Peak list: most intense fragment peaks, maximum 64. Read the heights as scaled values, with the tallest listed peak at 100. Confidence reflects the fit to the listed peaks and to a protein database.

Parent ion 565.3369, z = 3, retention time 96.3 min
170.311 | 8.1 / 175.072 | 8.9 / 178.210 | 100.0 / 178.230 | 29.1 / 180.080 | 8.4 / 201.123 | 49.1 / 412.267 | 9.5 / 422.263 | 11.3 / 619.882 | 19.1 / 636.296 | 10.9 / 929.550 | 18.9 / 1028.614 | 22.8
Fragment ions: 201.123 = a2, 619.882 = y10^2, 929.550 = y7, 1028.614 = y8
Candidates, best first: {"DLGGLPIVAK[GG]ILNTR": "60%", "other": "40%"}
Observed mass: 1692.989 Da

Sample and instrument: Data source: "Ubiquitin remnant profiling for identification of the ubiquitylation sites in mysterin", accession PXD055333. In terms of species, the sample is from Homo sapiens. The proteins were cleaved with trypsin. Instrument: Orbitrap Fusion Lumos (fragmentation by HCD).